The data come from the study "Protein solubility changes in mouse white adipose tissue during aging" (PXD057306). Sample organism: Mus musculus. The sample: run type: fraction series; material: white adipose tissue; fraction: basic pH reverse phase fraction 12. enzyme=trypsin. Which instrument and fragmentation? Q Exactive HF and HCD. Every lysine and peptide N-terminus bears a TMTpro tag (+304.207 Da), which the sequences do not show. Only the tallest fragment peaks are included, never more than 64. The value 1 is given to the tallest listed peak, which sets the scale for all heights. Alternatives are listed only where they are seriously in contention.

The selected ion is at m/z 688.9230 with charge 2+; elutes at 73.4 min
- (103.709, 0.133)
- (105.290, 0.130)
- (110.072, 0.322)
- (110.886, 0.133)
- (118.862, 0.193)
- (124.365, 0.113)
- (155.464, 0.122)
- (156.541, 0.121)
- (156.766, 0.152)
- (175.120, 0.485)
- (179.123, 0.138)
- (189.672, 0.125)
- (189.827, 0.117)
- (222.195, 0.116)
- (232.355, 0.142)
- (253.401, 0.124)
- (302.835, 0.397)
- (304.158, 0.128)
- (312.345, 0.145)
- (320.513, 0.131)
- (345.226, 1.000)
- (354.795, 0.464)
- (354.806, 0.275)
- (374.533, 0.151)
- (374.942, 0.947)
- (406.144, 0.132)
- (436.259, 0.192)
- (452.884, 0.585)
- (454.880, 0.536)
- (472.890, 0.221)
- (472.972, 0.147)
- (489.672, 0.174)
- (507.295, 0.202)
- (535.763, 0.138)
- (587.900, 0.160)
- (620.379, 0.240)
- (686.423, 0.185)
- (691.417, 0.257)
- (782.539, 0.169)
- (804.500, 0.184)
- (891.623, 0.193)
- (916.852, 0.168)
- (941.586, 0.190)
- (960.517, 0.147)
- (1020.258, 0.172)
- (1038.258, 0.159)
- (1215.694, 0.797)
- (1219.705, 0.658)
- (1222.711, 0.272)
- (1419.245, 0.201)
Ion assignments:
y1 175.12
y3 345.23
b1 436.26
b2 507.30
b3 620.38
y6 686.42
b4 691.42
b5 804.50
y9 941.59
Likeliest peptide: MALALLDAVR 99%
Theoretical neutral mass: 1375.8182 Da | Error: +9.6 ppm | Backbone bonds with an ion: 7 of 9 | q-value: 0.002 | Order not shown by the fragments: L6-D7, A8-V9